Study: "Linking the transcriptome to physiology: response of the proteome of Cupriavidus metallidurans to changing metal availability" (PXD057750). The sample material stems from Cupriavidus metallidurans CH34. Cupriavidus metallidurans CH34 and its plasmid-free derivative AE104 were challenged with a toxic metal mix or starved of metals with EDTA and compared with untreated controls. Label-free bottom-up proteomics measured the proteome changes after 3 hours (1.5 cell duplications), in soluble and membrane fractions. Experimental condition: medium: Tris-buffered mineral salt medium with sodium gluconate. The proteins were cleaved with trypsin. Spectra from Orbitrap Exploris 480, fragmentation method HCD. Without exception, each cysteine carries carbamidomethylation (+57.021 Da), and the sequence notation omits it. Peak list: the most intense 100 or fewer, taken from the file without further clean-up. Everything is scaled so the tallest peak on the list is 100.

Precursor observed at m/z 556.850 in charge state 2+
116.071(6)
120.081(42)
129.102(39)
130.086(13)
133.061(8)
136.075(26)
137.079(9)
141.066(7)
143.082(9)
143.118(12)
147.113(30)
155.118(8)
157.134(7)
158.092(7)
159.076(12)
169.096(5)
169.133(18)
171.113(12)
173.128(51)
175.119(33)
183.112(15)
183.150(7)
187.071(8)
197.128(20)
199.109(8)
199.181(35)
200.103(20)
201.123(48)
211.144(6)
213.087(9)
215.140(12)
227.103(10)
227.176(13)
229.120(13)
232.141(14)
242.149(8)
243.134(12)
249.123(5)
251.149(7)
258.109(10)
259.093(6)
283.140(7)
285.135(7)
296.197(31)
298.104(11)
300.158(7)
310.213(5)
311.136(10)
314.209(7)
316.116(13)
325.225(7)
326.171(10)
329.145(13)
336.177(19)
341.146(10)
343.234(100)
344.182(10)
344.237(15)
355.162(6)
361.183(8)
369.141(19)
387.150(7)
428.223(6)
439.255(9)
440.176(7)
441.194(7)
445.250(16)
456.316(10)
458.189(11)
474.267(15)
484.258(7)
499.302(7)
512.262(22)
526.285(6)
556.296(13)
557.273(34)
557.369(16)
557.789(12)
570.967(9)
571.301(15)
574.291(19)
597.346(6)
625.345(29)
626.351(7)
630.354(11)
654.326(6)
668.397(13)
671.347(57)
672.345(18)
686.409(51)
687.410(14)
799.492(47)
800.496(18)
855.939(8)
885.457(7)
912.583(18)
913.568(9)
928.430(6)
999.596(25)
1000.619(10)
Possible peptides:
1. LSLIETLPVK (prob. 0.99)
Modified residues: none | Elemental formula: C52H93N11O15 | Monoisotopic mass: 1111.6853 Da | From protein: Phosphoribosylformylglycinamidine cyclo-ligase (purM, Q1LJ92) | Observed mass: 1111.685 Da
Annotation:
147.11,y(1)
343.23,y(3)
456.32,y(4)
686.41,y(6)
799.49,y(7)
912.58,y(8)
201.12,b(2)
314.21,b(3)
129.10,y(1)-H2O
130.09,y(1)-NH3
325.23,y(3)-H2O
668.40,y(6)-H2O
183.11,b(2)-H2O
296.20,b(3)-H2O
173.13,a(2)
310.21,int. LPV
326.17,int. IET-H2O
344.18,int. IET
344.24,y(3) isotope
687.41,y(6) isotope
800.50,y(7) isotope